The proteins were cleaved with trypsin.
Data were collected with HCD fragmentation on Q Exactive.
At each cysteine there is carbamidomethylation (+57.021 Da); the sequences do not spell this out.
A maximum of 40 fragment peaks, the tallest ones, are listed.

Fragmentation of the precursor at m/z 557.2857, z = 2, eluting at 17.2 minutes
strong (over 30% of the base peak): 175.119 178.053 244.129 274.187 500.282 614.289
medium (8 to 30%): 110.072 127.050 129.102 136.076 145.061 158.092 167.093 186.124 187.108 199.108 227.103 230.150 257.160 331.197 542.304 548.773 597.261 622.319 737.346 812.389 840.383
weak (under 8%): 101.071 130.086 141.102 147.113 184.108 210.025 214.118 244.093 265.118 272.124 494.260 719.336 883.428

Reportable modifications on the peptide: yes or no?
None.

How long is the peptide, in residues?
The peptide is 9 residues long.

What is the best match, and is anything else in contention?
NVREDPEVR
Estimated probability: 99%
Lower-ranked matches: none in contention

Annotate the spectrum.
158.09 is y1-NH3; 175.12 is y1; 186.12 is a2; 199.11 is int(PE-CO); 214.12 is b2; 227.10 is int(PE); 257.16 is y2-NH3; 274.19 is y2; 500.28 is y4; 548.77 is precursor-NH3(2+); 597.26 is b5-NH3; 614.29 is b5; 812.39 is a7; 840.38 is b7; 883.43 is y7-NH3

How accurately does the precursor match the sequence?
Against the calculated m/z of 557.2860, the error is -0.5 ppm.

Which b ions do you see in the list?
b2, b5 and b7.

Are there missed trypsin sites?
The missed-cleavage count is 1, with no cut after R3.

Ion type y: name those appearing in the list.
y1, y2 and y4.